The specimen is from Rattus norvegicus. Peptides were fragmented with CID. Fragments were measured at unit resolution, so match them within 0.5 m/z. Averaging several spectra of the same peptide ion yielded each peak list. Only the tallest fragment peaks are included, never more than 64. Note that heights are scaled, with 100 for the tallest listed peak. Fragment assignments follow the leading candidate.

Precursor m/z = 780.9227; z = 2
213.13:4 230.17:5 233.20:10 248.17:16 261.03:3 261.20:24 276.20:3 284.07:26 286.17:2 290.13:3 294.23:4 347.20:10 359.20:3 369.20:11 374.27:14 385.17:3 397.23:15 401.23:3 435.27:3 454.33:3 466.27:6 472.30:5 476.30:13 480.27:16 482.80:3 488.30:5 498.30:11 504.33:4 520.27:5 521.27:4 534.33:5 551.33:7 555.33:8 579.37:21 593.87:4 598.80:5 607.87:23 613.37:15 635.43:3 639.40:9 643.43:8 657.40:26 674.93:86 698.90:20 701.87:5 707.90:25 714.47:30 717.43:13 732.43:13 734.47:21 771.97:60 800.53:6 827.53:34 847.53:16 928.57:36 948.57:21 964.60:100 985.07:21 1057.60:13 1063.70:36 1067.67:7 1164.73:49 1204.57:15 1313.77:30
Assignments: y8 = 964.60 | y12++ = 674.93 | prec-H2O++ = 771.97 | y10 = 1164.73 | y9 = 1063.70 | y7 = 827.53 | b12 = 1313.77 | y6 = 714.47 | b3 = 284.07 | b12++ = 657.40 | b13++ = 707.90 | b11++ = 607.87 | b6-H2O = 579.37 | b9 = 948.57 | b7 = 734.47 | b8 = 847.53 | b5-H2O = 480.27 | y2 = 248.17 | y5 = 613.37 | b4 = 397.23 | y13++ = 732.43 | y4 = 476.30 | a10 = 1057.60 | b5 = 498.30 | a4 = 369.20 | y3 = 347.20 | y11++ = 639.40 | b10-H2O = 1067.67 | y2-H2O = 230.17 | b2 = 213.13 | y8++ = 482.80
Interpretation: PDALTVHLTHEVTK [near certain]
Elemental formula: C69H113N19O22
Calculated monoisotopic mass: 1559.8308 Da
Matched intensity: 74%
Bond coverage: 13 of 13